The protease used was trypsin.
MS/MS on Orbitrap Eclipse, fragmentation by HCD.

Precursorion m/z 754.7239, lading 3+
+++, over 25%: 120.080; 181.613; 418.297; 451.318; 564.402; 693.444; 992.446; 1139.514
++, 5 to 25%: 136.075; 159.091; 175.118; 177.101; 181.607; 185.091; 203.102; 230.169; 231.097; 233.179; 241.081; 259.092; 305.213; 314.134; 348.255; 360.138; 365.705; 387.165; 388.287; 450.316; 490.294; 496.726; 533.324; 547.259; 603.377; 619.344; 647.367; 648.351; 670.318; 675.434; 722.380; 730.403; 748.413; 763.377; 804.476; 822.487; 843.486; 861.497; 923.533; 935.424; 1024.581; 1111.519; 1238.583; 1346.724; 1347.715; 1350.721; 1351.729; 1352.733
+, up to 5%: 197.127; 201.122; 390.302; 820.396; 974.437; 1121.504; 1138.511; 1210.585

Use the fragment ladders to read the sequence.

The precursor sits at m/z 754.7239 with charge 3+, so the neutral mass is 2261.150 Da.

y series read C-terminus first; origin at water plus a proton (19.018):
y1 451.318: +432.300 = K(+304.21)
y2 564.402: +113.084 = L/I
y3 693.444: +129.042 = E
y4 822.487: +129.043 = E
y5 923.533: +101.046 = T
y6 1024.581: +101.048 = T
Subtracting the last y ion from MH+: 1237.58 = a stretch that the mass alone does not identify

The b ladder begins at 1.007 (a proton) and is read from the N-terminus:
b1 418.297: +417.290 = L/I with the terminal +304.21
b2 533.324: +115.027 = D
b3 648.351: +115.027 = possibly D
b4 763.377: +115.026 = D
b5 820.396: +57.019 = G
b6 935.424: +115.028 = D
b7 992.446: +57.022 = G
b8 1139.514: +147.068 = F
b9 1238.583: +99.069 = V

From these steps alone: (+304.21)-LD(115.027 Da)DGDGFVTTEELK(+304.21). Each L may be isoleucine.

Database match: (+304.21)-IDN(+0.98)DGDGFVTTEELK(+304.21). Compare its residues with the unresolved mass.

Gap 115.027 -> N(+0.98) (115.027)
The whole peptide comes to 2261.156 Da, against 2261.150 measured.

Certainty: 98%
Annotation: {"imm F": 120.080, "internal TT-H2O": 185.091, "internal VT": 201.122, "internal TT": 203.102, "internal TE": 231.097, "internal EE-H2O": 241.081, "internal EE": 259.092, "intact tag": 305.213, "internal TEE": 360.138, "a1": 390.302, "b1": 418.297, "y1": 451.318, "b2": 533.324, "y2": 564.402, "b3": 648.351, "y3-H2O": 675.434, "y3": 693.444, "b4": 763.377, "y4-H2O": 804.476, "b5": 820.396, "y4": 822.487, "y5": 923.533, "b6": 935.424, "b7-H2O": 974.437, "b7": 992.446, "y6": 1024.581, "a8": 1111.519, "b8-H2O": 1121.504, "b8": 1139.514, "a9": 1210.585, "b9": 1238.583}